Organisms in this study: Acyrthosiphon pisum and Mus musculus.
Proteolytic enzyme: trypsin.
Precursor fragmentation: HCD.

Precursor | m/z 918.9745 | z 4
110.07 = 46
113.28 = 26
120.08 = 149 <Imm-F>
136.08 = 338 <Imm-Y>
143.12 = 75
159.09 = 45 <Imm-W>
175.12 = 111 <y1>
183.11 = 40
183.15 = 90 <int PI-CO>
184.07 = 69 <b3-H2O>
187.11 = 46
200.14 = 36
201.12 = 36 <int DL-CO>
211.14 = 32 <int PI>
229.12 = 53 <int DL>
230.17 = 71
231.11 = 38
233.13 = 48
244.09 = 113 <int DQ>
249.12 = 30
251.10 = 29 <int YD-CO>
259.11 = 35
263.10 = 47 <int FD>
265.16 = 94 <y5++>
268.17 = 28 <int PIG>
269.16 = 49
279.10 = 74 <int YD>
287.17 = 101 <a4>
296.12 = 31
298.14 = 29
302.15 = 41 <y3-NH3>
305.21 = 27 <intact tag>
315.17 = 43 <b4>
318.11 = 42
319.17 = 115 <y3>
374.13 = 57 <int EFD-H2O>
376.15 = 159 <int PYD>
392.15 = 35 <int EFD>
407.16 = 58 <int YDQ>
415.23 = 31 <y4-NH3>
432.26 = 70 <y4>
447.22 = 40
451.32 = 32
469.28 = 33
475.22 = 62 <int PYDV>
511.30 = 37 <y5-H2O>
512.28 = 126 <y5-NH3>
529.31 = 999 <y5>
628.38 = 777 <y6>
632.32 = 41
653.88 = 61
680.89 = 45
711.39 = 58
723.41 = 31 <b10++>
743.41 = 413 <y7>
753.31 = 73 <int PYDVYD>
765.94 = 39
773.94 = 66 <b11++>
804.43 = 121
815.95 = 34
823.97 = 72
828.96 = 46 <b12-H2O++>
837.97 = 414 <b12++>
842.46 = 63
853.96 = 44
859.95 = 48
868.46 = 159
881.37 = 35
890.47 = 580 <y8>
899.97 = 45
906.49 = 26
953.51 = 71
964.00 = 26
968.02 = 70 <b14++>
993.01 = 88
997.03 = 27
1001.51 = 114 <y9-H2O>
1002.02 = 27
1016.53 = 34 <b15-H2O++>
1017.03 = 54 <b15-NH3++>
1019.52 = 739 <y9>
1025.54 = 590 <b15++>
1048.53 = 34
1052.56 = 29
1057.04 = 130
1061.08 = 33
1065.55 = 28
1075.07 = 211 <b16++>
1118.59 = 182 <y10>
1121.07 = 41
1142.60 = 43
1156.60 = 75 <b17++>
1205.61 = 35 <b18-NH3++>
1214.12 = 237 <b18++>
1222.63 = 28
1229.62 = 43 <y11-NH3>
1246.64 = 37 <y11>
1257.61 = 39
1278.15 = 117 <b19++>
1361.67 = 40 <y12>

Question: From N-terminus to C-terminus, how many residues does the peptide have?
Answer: Length: 29 residues.

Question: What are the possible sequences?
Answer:
1. GSGIQWDLRK(tmtpro)TQPYDVYDQVEFDVPIGSR, 99%